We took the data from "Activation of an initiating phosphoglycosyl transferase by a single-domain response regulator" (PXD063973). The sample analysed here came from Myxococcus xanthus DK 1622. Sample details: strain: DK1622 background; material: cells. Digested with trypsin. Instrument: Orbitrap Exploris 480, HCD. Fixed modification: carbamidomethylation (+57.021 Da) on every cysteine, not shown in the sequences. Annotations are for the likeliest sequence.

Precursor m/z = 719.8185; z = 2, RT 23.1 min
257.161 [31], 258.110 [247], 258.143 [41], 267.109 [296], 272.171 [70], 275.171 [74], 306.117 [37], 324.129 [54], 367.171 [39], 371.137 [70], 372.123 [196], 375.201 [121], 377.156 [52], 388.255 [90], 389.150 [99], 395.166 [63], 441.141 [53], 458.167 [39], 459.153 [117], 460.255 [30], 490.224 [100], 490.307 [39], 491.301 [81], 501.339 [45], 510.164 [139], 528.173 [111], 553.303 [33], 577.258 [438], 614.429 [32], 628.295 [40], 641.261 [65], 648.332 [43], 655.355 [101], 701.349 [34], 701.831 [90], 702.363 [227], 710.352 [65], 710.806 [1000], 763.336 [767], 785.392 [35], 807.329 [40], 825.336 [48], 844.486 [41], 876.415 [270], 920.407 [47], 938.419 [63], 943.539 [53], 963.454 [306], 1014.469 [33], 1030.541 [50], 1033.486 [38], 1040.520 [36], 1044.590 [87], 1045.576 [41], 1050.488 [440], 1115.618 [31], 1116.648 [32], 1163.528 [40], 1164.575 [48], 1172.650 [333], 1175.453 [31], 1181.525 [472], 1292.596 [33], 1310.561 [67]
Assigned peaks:
y3 +EAR	375.201
y4 +D	490.224
y5 +S	577.258
y6 +W	763.336
y7 +L	876.415
y8 +S	963.454
y9 +S	1050.488
y10 +M	1181.525
y11 +E	1310.561
b2 +QE	258.110
b3 +M	389.150
y10-H2O	1163.528
b3-H2O	371.137
b3-NH3	372.123
b4-H2O	458.167
b4-NH3	459.153
parent-H2O^2	710.806
Candidates, best first:
1. QEMSSLWSDEAR, secure, 99%
Calculated monoisotopic mass: 1437.6194 Da
Explained intensity: 60%
Bonds covered: 9 of 11
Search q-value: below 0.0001
Source protein: Adenylosuccinate lyase (purB, Q1DAL5)
Position in protein: 8-19
Order not fixed by the main ion series: E10-R12
Further peaks fit a co-eluting peptide: EHGATVDDLLLQK (2+), giving b2 267.109, y2 275.171, b3 324.129, y3 388.255, b4 395.166, y4 501.339, y5 614.429, b8 825.336, b9 938.419, y9 1044.590, y11 1172.650